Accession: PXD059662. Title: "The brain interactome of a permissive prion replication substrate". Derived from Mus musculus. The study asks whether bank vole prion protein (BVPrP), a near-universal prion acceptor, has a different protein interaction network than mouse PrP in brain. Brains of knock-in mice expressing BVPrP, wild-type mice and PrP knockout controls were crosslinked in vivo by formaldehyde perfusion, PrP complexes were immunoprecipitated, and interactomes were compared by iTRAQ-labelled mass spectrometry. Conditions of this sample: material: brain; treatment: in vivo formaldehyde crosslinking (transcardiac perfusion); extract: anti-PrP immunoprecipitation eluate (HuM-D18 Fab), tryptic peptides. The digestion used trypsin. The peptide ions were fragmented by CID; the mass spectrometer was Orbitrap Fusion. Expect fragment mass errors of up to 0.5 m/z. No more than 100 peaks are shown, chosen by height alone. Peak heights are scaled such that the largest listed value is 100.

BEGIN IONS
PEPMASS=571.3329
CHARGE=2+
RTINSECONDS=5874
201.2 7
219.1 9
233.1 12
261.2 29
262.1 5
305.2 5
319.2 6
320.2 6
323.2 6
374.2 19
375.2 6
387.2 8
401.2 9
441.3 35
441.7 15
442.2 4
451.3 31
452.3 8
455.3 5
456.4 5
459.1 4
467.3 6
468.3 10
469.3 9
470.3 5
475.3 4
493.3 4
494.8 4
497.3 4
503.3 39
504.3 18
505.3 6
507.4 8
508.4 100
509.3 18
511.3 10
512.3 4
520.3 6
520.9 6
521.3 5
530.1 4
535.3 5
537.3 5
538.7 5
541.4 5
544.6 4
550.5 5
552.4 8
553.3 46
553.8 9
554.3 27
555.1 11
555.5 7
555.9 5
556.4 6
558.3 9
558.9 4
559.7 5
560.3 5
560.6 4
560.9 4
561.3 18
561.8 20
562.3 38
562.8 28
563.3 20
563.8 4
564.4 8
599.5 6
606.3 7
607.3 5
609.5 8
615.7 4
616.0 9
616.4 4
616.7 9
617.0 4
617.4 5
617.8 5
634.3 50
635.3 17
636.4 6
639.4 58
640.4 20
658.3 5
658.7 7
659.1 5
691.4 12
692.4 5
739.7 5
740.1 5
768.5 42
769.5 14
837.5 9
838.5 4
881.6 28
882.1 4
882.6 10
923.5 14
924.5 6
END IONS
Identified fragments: 451.3 = y1 +K[iTRAQ8plex]; 508.4 = y2 +G; 639.4 = y3 +M; 768.5 = y4 +E; 881.6 = y5 +L; 441.3 = y5(2+); 261.2 = b2 +FL; 374.2 = b3 +L; 503.3 = b4 +E; 634.3 = b5 +M; 691.4 = b6 +G; 616.4 = b5-H2O; 233.1 = a2; 562.3 = precursor-H2O(2+); 375.2 = b3+i; 452.3 = y1+i; 509.3 = y2+i; 635.3 = b5+i; 640.4 = y3+i; 692.4 = b6+i; 769.5 = y4+i
Candidate: FLLEMGK[iTRAQ8plex] 95%
Formula: C46[13C]7H88N11[15N]O13S
Mass error: -0.6 ppm
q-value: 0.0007
From protein: Synaptic vesicle glycoprotein 2B (Sv2b, Q8BG39)
Location: 303-309
Taxon: Mus musculus